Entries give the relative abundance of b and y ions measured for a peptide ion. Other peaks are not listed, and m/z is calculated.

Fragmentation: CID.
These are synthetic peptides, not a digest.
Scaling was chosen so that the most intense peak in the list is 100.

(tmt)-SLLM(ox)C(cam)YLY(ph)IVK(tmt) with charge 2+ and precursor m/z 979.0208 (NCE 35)
[317.202] 21 b1; [376.276] 100 y1; [430.286] 50 b2; [475.344] 49 y2; [543.370] 78 b3; [588.428] 43 y3;
[690.406] 33 b4; [707.839] 3 y8^2; [764.381] 2 y9^2; [820.923] 4 y10^2; [831.458] 48 y4; [850.436] 26 b5;
[944.542] 47 y5; [1013.500] 28 b6; [1107.605] 53 y6; [1126.584] 28 b7; [1267.636] 22 y7; [1369.614] 27 b8;
[1414.671] 26 y8; [1482.698] 27 b9; [1527.755] 17 y9; [1581.766] 52 b10; [1640.839] 11 y10

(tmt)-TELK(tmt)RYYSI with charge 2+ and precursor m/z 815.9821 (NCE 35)
[331.218] 6 b1; [460.260] 16 b2; [465.805] 3 b4^2; [529.813] 12 y6^2; [543.855] 23 b5^2; [545.261] 4 y4;
[573.345] 8 b3; [586.355] 34 y7^2; [625.387] 13 b6^2; [650.877] 6 y8^2; [701.362] 18 y5; [706.919] 63 b7^2;
[750.435] 100 b8^2; [930.602] 8 b4; [1058.620] 11 y6; [1086.703] 1 b5; [1171.704] 19 y7; [1300.746] 8 y8;
[1412.830] 2 b7

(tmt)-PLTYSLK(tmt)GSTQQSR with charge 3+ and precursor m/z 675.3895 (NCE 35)
[440.307] 17 b2; [518.268] 8 y4; [541.355] 21 b3; [560.817] 21 y8^2; [617.359] 12 y9^2; [631.400] 50 b7^2;
[659.910] 29 b8^2; [660.875] 100 y10^2; [703.426] 21 b9^2; [704.418] 12 b4; [706.348] 8 y6; [742.407] 25 y11^2;
[753.950] 17 b10^2; [763.369] 33 y7; [791.450] 12 b5; [792.931] 29 y12^2; [817.980] 38 b11^2; [849.473] 17 y13^2;
[882.009] 38 b12^2; [904.534] 8 b6; [925.525] 67 b13^2; [1120.627] 8 y8

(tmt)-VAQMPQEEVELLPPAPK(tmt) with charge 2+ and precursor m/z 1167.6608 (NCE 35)
[376.276] 5 y1; [400.276] 2 b2; [473.328] 28 y2; [528.334] 6 b3; [544.366] 8 y3; [641.418] 7 y4;
[659.375] 8 b4; [738.471] 100 y5; [851.555] 8 y6; [884.486] 2 b6; [964.639] 3 y7; [1013.529] 4 b7;
[1093.682] 2 y8; [1142.571] 6 b8; [1241.640] 5 b9; [1370.682] 9 b10; [1483.766] 25 b11; [1578.894] 1 y12;
[1596.850] 82 b12; [1675.947] 4 y13; [1693.903] 1 b13; [1861.993] 2 b15

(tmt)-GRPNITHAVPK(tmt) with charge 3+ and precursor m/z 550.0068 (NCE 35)
[327.698] 2 b4^2; [376.276] 7 y1; [384.240] 2 b5^2; [390.750] 3 y5^2; [434.764] 5 b6^2; [441.274] 2 y6^2;
[443.293] 2 b2; [473.328] 100 y2; [497.816] 3 y7^2; [503.293] 25 b7^2; [538.812] 71 b8^2; [540.346] 13 b3;
[572.397] 12 y3; [588.346] 64 b9^2; [603.364] 4 y9^2; [636.872] 2 b10^2; [643.434] 13 y4; [681.414] 3 y10^2;
[767.473] 3 b5; [780.493] 3 y5; [868.520] 3 b6; [881.541] 1 y6; [1175.685] 6 b9

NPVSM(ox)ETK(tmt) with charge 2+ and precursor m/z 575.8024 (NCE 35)
[212.103] 10 b2; [311.171] 29 b3; [376.276] 41 y1; [377.204] 22 y4^2; [398.203] 8 b4; [420.720] 6 y5^2;
[470.255] 11 y6^2; [477.323] 45 y2; [518.781] 54 y7^2; [545.239] 14 b5; [606.366] 34 y3; [674.281] 16 b6;
[753.401] 27 y4; [775.329] 10 b7; [840.433] 100 y5; [939.502] 7 y6

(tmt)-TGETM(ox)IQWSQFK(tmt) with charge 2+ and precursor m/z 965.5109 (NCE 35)
[517.282] 50 b3; [523.344] 50 y2; [738.435] 100 y4; [1052.573] 50 y6

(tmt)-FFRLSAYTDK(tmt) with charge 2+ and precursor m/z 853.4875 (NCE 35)
[376.276] 67 y1; [377.239] 14 b1; [491.303] 4 y2; [524.307] 3 b2; [591.838] 3 y8^2; [592.350] 7 y3;
[608.340] 1 b8^2; [665.853] 32 b9^2; [680.408] 8 b3; [755.414] 8 y4; [793.492] 10 b4; [826.451] 13 y5;
[880.524] 3 b5; [913.483] 12 y6; [951.561] 4 b6; [1026.567] 13 y7; [1114.625] 4 b7; [1182.668] 1 y8;
[1215.672] 4 b8; [1329.736] 6 y9; [1330.699] 100 b9

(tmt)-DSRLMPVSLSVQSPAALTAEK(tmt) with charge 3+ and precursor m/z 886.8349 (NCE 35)
[345.197] 10 b1; [376.276] 17 y1; [416.731] 2 b5^2; [465.257] 2 b6^2; [505.318] 13 y2; [514.792] 1 b7^2;
[515.311] 12 y8^2; [558.308] 6 b8^2; [558.827] 4 y9^2; [576.355] 18 y3; [588.330] 7 b3; [614.850] 10 b9^2;
[622.856] 6 y10^2; [658.366] 24 b10^2; [672.390] 4 y11^2; [677.403] 27 y4; [701.414] 4 b4; [707.900] 11 b11^2;
[715.906] 6 y12^2; [771.929] 57 b12^2; [790.487] 19 y5; [815.445] 56 b13^2; [832.455] 7 b5; [861.524] 13 y6;
[863.972] 13 b14^2; [865.498] 100 y15^2; [899.490] 13 b15^2; [914.025] 3 y16^2; [932.561] 7 y7; [935.009] 25 b16^2;
[979.545] 1 y17^2; [991.551] 22 b17^2; [1028.576] 7 b7; [1029.614] 37 y8; [1036.087] 5 y18^2; [1042.075] 15 b18^2;
[1077.593] 8 b19^2; [1114.138] 2 y19^2; [1115.608] 4 b8; [1116.646] 15 y9; [1142.114] 9 b20^2; [1157.654] 16 y20^2;
[1228.692] 5 b9; [1244.705] 8 y10; [1315.724] 3 b10; [1343.773] 3 y11; [1414.793] 5 b11; [1430.805] 4 y12;
[1542.851] 4 b12; [1543.889] 5 y13; [1629.883] 5 b13; [1630.921] 4 y14

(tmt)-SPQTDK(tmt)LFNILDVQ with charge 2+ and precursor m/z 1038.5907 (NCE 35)
[317.202] 1 b1; [414.255] 1 b2; [474.256] 2 y4; [614.869] 4 b7^2; [643.361] 2 b4; [688.403] 5 b8^2;
[745.424] 25 b9^2; [758.388] 22 b5; [801.966] 32 b10^2; [831.967] 15 y12^2; [848.451] 1 y7; [858.508] 29 b11^2;
[880.493] 2 y13^2; [916.022] 100 b12^2; [961.535] 2 y8; [965.556] 70 b13^2; [1115.646] 3 b6; [1228.730] 3 b7;
[1318.793] 11 y9; [1375.799] 3 b8; [1489.842] 1 b9; [1602.926] 4 b10; [1759.979] 3 y13

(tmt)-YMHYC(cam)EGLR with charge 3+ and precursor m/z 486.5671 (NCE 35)
[175.119] 10 y1; [237.637] 7 y4^2; [288.203] 2 y2; [317.652] 37 y5^2; [331.170] 60 b3^2; [345.224] 28 y3;
[393.234] 15 b1; [399.184] 42 y6^2; [412.702] 22 b4^2; [467.714] 17 y7^2; [474.267] 60 y4; [492.717] 12 b5^2;
[524.274] 89 b2; [533.234] 4 y8^2; [557.238] 15 b6^2; [585.749] 31 b7^2; [634.298] 100 y5; [642.291] 13 b8^2;
[661.333] 89 b3; [797.361] 59 y6; [824.396] 6 b4; [934.420] 1 y7